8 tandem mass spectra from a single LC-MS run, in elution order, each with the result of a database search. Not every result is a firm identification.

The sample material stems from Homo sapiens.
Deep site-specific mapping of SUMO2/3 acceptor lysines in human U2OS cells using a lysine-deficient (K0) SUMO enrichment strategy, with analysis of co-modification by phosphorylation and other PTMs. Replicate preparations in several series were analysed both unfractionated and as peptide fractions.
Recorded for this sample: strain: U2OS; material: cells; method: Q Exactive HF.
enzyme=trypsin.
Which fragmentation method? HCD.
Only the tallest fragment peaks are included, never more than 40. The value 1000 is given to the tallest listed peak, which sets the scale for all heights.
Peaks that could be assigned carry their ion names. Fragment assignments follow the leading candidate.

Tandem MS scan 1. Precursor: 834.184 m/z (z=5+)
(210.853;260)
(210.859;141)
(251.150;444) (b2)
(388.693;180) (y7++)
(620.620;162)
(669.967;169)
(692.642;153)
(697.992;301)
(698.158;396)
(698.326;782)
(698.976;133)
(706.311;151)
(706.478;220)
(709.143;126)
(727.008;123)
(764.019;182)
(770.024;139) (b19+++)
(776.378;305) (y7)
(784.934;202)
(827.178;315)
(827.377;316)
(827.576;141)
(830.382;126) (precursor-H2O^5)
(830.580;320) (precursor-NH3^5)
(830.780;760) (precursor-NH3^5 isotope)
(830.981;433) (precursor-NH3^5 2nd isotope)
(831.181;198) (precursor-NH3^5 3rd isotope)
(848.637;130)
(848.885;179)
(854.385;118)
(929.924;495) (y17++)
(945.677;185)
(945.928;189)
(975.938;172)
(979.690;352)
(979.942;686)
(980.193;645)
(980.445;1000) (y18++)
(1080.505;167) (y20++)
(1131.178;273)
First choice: LHHHLDHNNTHHFHNDSITPSERGEPSNEPSTETNK as its M+1 isotope [40%] / LHHHLDHN[Deamidated]NTHHFHNDSITPSERGEPSNEPSTETNK [5%] / LHHHLDHNN[Deamidated]THHFHNDSITPSERGEPSNEPSTETNK [5%] / LHHHLDHNNTHHFHN[Deamidated]DSITPSERGEPSNEPSTETNK [5%]

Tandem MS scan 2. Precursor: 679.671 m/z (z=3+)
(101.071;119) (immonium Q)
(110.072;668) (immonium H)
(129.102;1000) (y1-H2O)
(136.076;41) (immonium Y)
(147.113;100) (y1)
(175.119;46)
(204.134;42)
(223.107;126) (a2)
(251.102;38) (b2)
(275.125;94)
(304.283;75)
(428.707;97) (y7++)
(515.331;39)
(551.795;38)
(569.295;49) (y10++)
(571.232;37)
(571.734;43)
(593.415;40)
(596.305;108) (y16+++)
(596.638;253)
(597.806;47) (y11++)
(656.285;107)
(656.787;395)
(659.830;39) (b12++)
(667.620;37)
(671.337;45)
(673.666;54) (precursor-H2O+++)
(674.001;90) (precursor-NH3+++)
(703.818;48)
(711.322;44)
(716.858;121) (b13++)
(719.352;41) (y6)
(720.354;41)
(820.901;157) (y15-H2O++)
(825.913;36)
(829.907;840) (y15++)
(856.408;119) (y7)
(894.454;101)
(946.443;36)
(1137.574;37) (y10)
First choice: SYKPEHTGPALHNLC[Carbamidomethyl]GQK [90%]
Bonds covered: 8 of 17
Source protein: Highly divergent homeobox (HDX, Q7Z353)

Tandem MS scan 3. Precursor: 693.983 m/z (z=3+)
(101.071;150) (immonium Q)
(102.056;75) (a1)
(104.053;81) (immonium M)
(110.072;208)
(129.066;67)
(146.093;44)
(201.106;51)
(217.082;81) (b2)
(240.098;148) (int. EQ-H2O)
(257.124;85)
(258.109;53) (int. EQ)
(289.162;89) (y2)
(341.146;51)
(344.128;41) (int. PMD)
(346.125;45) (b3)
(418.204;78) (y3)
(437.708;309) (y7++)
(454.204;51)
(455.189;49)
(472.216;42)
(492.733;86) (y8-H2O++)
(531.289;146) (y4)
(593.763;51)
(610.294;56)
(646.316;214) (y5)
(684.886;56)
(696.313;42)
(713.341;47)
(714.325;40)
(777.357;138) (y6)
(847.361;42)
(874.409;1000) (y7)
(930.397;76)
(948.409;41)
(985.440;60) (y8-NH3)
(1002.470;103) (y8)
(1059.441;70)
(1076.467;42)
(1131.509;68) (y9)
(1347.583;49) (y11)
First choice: ESEKMKSEEQPMDLENR [99%]
Bonds covered: 11 of 16
Source protein: Remodeling and spacing factor 1 (RSF1, Q96T23)

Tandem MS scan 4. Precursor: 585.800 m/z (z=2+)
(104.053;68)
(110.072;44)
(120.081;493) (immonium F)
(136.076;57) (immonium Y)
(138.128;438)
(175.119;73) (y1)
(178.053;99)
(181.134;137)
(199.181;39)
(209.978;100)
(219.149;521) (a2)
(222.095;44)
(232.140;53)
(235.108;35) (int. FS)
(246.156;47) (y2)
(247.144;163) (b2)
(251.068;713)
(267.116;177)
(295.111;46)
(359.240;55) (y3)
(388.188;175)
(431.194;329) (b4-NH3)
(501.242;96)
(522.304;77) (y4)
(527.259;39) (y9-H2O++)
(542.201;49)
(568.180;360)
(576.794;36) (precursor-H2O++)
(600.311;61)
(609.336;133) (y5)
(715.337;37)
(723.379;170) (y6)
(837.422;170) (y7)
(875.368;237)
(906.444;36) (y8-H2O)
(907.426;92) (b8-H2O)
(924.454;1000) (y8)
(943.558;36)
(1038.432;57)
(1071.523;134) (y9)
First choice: VFSNNSYLAR [99%]
Bonds covered: 9 of 9
Source protein: Zinc finger protein 480 (ZNF480, Q8WV37)

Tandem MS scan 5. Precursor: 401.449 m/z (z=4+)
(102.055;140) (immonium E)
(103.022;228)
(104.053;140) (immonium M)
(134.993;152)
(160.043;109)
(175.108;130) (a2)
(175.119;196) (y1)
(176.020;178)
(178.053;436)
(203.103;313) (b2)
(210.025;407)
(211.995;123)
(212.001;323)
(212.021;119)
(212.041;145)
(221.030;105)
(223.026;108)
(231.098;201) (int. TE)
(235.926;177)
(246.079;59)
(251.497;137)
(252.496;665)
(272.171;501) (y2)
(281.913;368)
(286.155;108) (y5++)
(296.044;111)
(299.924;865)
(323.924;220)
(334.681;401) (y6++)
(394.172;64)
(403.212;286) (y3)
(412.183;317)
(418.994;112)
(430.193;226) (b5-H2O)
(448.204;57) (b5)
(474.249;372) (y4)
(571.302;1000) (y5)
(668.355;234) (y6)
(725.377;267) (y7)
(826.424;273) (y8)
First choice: TTSSAVTETGPPAMPR [99%]
Bonds covered: 10 of 15
Source protein: E3 ubiquitin-protein ligase Arkadia (RNF111, Q6ZNA4)

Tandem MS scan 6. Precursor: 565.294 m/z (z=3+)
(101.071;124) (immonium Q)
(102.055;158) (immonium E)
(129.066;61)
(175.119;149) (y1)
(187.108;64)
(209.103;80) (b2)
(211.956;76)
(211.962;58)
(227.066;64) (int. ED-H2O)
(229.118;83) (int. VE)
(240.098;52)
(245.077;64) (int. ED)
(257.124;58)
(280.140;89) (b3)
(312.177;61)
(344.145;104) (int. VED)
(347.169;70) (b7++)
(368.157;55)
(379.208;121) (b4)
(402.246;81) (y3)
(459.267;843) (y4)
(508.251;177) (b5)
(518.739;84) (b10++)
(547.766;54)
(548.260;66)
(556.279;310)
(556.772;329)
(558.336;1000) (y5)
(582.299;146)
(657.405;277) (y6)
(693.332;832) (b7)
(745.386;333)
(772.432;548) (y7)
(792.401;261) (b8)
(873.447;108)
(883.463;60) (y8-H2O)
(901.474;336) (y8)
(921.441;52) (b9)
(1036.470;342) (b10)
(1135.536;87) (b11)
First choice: AHAVEGQVEDVVGNLR as its M+1 isotope [90%]
Bonds covered: 12 of 15
Source protein: Laminin subunit beta-3 (LAMB3, Q13751)

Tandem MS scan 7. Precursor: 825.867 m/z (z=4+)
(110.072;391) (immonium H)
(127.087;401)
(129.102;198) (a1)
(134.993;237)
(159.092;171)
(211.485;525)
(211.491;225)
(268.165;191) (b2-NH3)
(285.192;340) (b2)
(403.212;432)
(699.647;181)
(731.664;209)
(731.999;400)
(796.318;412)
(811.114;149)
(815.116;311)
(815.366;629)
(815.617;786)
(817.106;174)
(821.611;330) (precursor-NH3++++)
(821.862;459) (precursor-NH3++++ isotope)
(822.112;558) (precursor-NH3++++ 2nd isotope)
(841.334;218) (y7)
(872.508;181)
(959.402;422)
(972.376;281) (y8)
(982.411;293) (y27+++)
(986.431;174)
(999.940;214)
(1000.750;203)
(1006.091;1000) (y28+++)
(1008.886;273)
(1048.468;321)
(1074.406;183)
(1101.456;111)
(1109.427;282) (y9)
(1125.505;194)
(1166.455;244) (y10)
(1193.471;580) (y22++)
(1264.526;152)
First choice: [Carbamyl]-LKAALTHHPAAMSNGNMNTMGHMMEMMGSR [60%]

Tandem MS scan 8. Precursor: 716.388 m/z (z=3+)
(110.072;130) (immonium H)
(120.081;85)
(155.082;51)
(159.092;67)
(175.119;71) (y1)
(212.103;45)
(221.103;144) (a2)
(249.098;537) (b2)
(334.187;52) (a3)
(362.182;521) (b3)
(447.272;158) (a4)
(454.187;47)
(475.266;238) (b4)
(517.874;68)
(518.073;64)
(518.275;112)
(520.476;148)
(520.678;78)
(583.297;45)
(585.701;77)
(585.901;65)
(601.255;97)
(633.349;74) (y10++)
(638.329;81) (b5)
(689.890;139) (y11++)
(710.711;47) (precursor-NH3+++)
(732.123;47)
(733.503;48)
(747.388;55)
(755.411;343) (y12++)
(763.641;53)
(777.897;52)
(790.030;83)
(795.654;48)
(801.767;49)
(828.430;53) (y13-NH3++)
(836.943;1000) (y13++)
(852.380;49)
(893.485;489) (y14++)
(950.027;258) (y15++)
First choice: [Gln->pyro-Glu]-QHLIYMLNLHRPTC[Carbamidomethyl]IVR [90%]
Bonds covered: 7 of 16
Source protein: Cyclic AMP-dependent transcription factor ATF-3 (ATF3, P18847)